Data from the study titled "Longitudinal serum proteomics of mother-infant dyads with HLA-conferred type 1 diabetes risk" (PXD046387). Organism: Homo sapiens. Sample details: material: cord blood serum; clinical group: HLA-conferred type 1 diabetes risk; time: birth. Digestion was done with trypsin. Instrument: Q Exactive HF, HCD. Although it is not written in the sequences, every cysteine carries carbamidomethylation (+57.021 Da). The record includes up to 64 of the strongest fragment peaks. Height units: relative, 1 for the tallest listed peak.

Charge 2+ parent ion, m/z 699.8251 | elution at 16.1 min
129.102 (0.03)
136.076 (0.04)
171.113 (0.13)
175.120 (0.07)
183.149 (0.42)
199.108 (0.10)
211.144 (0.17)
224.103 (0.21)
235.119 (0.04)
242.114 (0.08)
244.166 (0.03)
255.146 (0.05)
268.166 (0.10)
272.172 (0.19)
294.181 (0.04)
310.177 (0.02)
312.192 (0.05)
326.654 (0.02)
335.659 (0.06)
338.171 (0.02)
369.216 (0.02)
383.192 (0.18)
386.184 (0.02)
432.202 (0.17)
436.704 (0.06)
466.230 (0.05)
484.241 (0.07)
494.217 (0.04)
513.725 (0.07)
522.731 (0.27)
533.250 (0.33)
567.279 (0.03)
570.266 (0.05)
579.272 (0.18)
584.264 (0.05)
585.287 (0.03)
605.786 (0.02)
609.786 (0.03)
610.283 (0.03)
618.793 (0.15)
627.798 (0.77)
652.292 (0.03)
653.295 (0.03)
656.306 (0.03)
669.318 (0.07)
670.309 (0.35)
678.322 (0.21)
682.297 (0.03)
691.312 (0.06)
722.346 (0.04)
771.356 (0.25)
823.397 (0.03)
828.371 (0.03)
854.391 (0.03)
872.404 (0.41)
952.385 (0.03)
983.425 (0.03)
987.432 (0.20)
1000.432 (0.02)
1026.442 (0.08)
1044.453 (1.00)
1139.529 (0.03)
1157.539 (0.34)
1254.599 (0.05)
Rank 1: (carb)-TPLGDTTHTCPR
Conf.: 0.90
Formula: C56H91N19O21S; Monoisotopic mass: 1397.6358 Da; Mass error: -0.1 ppm; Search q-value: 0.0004; Precursor neutral mass: 1397.636 Da; Stretches of unproven order: none
Peak assignments:
- 171.113: int. LG
- 175.120: y1
- 183.149: int. PL-CO
- 211.144: int. PL
- 224.103: b2-H2O
- 242.114: b2
- 255.146: y2-NH3
- 268.166: int. PLG
- 272.172: y2
- 383.192: int. PLGD
- 386.184: y6++
- 432.202: y3
- 436.704: y7++
- 484.241: int. PLGDT
- 494.217: y8++
- 513.725: y9-H2O++
- 522.731: y9++
- 533.250: y4
- 570.266: y10-H2O++
- 579.272: y10++
- 585.287: int. PLGDTT
- 610.283: b6-H2O
- 618.793: y11-H2O++
- 627.798: y11++
- 670.309: y5
- 691.312: prec-NH3++
- 771.356: y6
- 854.391: y7-H2O
- 872.404: y7
- 987.432: y8
- 1026.442: y9-H2O
- 1044.453: y9
- 1139.529: y10-H2O
- 1157.539: y10
- 1254.599: y11